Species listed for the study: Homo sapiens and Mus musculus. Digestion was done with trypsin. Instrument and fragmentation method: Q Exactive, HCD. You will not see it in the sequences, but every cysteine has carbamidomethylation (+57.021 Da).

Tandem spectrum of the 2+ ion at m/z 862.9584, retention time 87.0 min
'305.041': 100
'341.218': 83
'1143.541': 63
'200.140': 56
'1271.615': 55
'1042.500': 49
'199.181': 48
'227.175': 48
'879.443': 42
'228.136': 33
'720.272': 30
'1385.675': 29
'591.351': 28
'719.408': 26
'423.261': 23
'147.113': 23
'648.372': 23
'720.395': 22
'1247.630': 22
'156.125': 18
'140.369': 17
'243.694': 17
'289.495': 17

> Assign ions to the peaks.
y1 147.113, y3 423.261, y5 591.351, y6 648.372, y7 719.408, y8 879.443, y9 1042.500, y10 1143.541, y11 1271.615, b2 227.175, b3 341.218, a2 199.181, int LN-CO 200.140, int LN 228.136

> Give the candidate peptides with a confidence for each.
LLNIQTYCAGPAYLK
Probability correct: 0.99

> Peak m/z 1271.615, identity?
m/z 1271.615 corresponds to y11, i.e. the last 11 residues (QTYCAGPAYLK), charge 1+.

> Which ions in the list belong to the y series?
y1, y3, y5, y6, y7, y8, y9, y10 and y11.

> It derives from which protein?
Carboxypeptidase N subunit 2 (CPN2, P22792, Homo sapiens), residues 417 to 431.

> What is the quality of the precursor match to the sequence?
The m/z should be 862.9556 in theory, so the error is +3.2 ppm.